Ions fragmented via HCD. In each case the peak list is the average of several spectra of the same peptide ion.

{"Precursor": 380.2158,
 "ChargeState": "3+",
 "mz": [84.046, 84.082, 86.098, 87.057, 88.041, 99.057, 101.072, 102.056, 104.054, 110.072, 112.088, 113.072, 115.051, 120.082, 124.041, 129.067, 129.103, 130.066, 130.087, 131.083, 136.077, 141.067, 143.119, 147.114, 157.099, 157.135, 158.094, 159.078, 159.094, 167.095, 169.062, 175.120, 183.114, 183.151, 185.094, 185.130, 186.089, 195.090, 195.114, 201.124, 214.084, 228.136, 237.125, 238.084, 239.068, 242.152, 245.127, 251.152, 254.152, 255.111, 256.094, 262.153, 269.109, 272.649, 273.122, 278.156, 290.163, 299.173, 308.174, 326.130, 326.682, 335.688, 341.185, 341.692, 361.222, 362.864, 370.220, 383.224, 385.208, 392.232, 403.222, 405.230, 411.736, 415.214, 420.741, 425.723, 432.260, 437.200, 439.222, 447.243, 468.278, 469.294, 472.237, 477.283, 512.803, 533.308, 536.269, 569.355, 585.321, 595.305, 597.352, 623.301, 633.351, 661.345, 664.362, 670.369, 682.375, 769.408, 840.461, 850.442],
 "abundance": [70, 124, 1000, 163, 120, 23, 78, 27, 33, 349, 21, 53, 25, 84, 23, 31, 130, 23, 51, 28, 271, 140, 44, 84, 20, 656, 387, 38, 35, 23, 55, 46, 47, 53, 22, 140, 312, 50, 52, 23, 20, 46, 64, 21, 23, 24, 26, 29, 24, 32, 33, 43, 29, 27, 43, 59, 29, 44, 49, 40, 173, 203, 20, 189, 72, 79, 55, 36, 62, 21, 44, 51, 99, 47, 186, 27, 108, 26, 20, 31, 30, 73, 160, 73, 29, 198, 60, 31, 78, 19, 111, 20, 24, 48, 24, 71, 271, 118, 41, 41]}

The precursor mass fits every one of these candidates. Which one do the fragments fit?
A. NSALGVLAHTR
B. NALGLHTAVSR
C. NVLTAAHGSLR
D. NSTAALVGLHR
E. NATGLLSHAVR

Answer: B, NALGLHTAVSR.

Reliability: 0.99
Explained peaks:
86.098  imm. L/I
87.057  a1
110.072  imm. H
112.088  imm. R-17
157.135  internal AL-28
158.094  a2
159.094  a2 M+1
169.062  b2-17
175.120  y1
185.130  internal AL
186.089  b2
242.152  internal ALG
245.127  y2-17
251.152  internal LH
262.153  y2
299.173  b3
308.174  internal GLH
326.682  y6-18^2
335.688  y6^2
361.222  y3
383.224  y7-18^2
392.232  y7^2
411.736  y8-18^2
420.741  y8^2
432.260  y4
468.278  y9-18^2
477.283  y9^2
512.803  y10^2
533.308  y5
670.369  y6